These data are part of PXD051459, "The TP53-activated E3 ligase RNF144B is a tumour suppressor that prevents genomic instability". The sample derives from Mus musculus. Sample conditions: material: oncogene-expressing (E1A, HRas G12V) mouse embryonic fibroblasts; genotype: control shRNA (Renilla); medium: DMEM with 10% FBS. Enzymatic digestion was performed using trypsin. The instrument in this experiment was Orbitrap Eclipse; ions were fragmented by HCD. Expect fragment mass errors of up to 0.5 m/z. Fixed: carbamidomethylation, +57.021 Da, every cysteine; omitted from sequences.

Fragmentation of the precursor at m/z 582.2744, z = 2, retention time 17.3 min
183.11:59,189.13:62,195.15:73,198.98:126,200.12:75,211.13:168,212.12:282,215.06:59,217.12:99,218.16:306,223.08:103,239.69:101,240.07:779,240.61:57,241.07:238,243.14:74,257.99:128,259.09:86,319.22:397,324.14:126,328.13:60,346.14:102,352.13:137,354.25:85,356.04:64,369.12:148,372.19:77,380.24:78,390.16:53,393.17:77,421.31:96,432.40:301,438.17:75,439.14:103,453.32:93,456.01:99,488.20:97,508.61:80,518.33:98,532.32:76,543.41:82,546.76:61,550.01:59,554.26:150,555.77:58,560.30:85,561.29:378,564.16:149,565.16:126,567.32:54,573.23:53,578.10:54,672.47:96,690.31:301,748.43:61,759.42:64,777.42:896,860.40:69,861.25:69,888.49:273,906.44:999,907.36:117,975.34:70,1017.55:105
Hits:
1) EQESEELTAK (99%)
Elemental formula: C47H78N12O22 | Explained intensity: 56% | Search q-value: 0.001 | From protein: Kinetochore protein Spc25 (Spc25, Q3UA16) | Protein positions: 95-104 | Organism: Mus musculus | Order not fixed by the main ion series: E1-Q2
Explained peaks:
218.16: y2
240.07: b2-H2O
257.99: b2
319.22: y3
369.12: b3-H2O
432.40: y4
456.01: b4-H2O
543.41: y5-H2O
561.29: y5
672.47: y6-H2O
690.31: y6
759.42: y7-H2O
777.42: y7
888.49: y8-H2O
906.44: y8
907.36: y8 iso1
1017.55: b9